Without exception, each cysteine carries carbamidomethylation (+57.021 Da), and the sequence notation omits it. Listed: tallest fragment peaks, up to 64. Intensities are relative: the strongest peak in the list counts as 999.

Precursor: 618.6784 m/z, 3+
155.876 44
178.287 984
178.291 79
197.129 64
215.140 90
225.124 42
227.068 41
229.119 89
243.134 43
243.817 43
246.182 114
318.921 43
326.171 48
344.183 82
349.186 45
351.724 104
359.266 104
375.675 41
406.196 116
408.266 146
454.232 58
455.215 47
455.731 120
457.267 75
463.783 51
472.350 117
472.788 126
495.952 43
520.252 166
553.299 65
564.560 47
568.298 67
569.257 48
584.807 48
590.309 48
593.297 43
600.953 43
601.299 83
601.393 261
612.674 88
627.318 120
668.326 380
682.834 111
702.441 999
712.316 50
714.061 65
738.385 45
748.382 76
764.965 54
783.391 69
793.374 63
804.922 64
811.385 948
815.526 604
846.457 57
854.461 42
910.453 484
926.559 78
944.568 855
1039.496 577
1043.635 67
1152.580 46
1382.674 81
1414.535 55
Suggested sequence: VPDIGADE[+14.0157]VEITEILVK (prob. 55%); PVDIGADE[+14.0157]VEITEILVK (prob. 20%); VPD[+14.0157]IGADEVEITEILVK (prob. 5%)
Fragment matches (top candidate): [(197.129, "b2"), (215.140, "IT internal"), (225.124, "E[+14.0157]V-18 internal"), (229.119, "DI internal"), (243.134, "E[+14.0157]V internal"), (246.182, "y2"), (326.171, "PDI internal"), (344.183, "EIT internal"), (351.724, "y6^2"), (359.266, "y3"), (408.266, "y7^2"), (454.232, "PDIGA internal"), (457.267, "ITEI internal"), (463.783, "y8-18^2"), (472.350, "y4"), (472.788, "y8^2"), (553.299, "b6"), (569.257, "PDIGAD internal"), (601.393, "y5"), (612.674, "p-18^3"), (668.326, "b7"), (702.441, "y6"), (783.391, "a8"), (793.374, "b8-18"), (811.385, "b8"), (815.526, "y7"), (910.453, "b9"), (926.559, "y8-18"), (944.568, "y8"), (1039.496, "b10"), (1043.635, "y9"), (1152.580, "b11"), (1382.674, "b13")]

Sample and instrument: The sample derives from Escherichia coli. Sample conditions: fraction: peptide SEC fraction 7. The protease used was trypsin. Fragment spectra were generated by HCD and measured on Orbitrap Fusion Lumos.